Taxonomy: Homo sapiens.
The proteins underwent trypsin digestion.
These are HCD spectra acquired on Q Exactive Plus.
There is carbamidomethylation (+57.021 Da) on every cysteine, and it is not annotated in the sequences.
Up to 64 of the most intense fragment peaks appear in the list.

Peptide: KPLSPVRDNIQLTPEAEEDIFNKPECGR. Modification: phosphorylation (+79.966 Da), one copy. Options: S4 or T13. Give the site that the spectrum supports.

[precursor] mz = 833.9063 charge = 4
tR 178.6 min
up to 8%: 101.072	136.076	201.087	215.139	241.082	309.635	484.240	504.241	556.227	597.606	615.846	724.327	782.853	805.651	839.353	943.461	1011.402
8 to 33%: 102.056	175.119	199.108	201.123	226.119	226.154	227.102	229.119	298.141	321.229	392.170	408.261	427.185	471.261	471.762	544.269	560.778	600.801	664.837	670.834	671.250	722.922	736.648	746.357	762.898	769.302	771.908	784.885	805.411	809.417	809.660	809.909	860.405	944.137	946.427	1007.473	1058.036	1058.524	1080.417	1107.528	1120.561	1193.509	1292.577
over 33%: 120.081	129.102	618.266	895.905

ion(s): b9^2 at 544.269, b11^2 at 664.837 and y16^2 at 946.427 | fits: S4 | does not fit: T13. Site = S4; peptide = KPLS[Phospho]PVRDNIQLTPEAEEDIFNKPECGR.

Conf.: near certain, 99%
Assignments:
- 175.119: y1
- 392.170: y3
- 618.266: y5
- 309.635: y5^2
- 746.357: y6
- 860.405: y7
- 1007.473: y8
- 504.241: y8^2
- 1120.561: y9
- 560.778: y9^2
- 782.853: y13^2
- 895.905: y15^2
- 597.606: y15^3
- 946.427: y16^2
- 226.154: b2
- 544.269: b9^2
- 664.837: b11^2
- 771.908: b13^2
- 321.229: b3-H2O
- 408.261: b4-H3PO4
- 615.846: b11-H3PO4^2
- 722.922: b13-H3PO4^2
- 762.898: b13-H2O^2
- 1058.036: b19-H3PO4^2
- 809.417: parent-H3PO4^4
- 199.108: internal TP
- 201.087: internal EA
- 201.123: internal DI-CO
- 215.139: internal LT
- 227.102: internal PE
- 229.119: internal DI
- 298.141: internal PEA
- 427.185: internal PEAE
- 556.227: internal PEAEE
- 671.250: internal PEAEED
- 101.072: Imm-Q
- 102.056: Imm-E
- 120.081: Imm-F